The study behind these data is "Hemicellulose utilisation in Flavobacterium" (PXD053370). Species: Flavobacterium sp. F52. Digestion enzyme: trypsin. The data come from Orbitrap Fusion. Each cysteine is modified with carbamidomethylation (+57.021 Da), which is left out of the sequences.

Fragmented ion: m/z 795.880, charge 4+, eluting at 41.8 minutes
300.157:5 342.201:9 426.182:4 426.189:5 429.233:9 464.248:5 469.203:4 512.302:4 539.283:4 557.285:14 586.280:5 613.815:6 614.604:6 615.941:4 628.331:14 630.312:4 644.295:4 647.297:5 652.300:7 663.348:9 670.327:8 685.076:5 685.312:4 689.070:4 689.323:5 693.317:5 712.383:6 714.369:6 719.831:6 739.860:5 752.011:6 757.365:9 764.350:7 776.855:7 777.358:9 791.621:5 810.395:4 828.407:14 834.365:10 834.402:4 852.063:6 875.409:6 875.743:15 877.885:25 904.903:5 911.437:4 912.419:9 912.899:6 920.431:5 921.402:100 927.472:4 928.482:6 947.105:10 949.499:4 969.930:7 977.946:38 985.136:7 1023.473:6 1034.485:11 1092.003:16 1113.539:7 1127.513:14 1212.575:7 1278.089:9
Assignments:
mz,ion
693.32,y5
764.35,y6 +A
719.83,y12++
776.86,y13++ +N
834.37,y14++ +D
877.89,y15++ +S
921.40,y16++ +S
614.60,y16+++
977.95,y17++ +I
652.30,y17+++
1034.49,y18++ +L
1092.00,y19++ +D
1127.51,y20++ +A
752.01,y20+++
1212.58,y22++ +AV
875.41,y24+++ +AE
947.11,y26+++ +SQ
342.20,b3 +LDL
429.23,b4 +S
557.29,b5 +Q
628.33,b6 +A
757.37,b7 +E
828.41,b8 +A
927.47,b9 +V
1113.54,b11 +AD
912.90,y16-NH3++
539.28,b5-H2O
810.40,b8-H2O
791.62,precursor-NH3++++
300.16,int EAV
777.36,y13++ 13C
875.74,y24+++ 13C
Rank 1: LDLSQAEAVADLISSDNEASHHIAMQQMR
Match confidence: 99%
Mods: none; Calculated monoisotopic mass: 3179.4976 Da; Matched intensity: 70%; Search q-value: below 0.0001; Measured neutral mass: 3179.491 Da; Order not fixed by the main ion series: L1-L3, E18-I23, M25-R29